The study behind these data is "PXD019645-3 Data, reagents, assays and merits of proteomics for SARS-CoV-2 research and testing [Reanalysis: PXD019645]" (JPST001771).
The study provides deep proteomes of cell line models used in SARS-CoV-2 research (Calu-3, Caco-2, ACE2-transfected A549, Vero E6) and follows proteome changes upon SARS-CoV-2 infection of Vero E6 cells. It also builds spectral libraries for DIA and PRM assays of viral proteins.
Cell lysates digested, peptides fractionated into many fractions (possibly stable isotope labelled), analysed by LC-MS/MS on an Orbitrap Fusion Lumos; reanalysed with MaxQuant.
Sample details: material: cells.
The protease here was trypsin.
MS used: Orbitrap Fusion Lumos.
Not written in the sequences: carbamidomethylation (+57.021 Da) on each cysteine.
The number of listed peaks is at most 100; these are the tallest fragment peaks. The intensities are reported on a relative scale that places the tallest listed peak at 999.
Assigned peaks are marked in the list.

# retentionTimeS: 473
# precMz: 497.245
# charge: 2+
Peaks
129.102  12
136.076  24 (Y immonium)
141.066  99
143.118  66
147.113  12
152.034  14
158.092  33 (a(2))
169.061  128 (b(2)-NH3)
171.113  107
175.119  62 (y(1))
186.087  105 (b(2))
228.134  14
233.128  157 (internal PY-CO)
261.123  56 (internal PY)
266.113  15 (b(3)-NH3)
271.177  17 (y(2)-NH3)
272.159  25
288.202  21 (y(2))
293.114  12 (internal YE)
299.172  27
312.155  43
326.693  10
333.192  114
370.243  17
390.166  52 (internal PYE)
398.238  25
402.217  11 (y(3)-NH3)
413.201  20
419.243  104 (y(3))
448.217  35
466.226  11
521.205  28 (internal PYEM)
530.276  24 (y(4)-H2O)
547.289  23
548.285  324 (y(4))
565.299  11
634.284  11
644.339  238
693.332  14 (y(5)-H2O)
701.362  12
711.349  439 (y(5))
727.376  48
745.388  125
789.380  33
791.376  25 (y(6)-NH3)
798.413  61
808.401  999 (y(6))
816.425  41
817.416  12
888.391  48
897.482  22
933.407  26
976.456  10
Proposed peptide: ANPYEMIR
Confidence: almost certain, 99%
PTMs: none
Explained intensity: 66%
Backbone bonds with an ion: 6 of 7
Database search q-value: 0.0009
Observed mass: 992.475 Da
Residues whose order the peaks leave open: A1-N2